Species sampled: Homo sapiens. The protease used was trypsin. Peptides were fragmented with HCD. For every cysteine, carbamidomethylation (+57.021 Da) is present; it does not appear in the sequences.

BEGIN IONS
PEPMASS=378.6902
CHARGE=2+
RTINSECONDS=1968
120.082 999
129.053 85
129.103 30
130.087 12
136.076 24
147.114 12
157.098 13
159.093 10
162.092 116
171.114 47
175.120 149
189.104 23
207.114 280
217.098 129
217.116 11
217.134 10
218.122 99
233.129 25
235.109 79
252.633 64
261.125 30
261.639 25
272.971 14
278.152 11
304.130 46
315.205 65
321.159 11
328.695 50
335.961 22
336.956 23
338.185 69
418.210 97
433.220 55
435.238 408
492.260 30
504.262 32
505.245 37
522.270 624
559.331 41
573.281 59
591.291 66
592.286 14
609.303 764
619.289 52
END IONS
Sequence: FSSPYR (99%)
PTMs: none
Formula: C35H49N9O10
Calculated monoisotopic mass: 755.3602 Da
Measured neutral mass: 755.366 Da
Interpreted peaks: 175.12 is y1; 338.19 is y2; 435.24 is y3; 522.27 is y4; 261.64 is y4^2; 609.30 is y5; 235.11 is b2; 321.16 is y2-NH3; 418.21 is y3-NH3; 504.26 is y4-H2O; 505.25 is y4-NH3; 252.63 is y4-H2O^2; 591.29 is y5-H2O; 217.10 is b2-H2O; 304.13 is b3-H2O; 207.11 is a2; 233.13 is internal PY-CO; 261.13 is internal PY; 120.08 is imm. F; 136.08 is imm. Y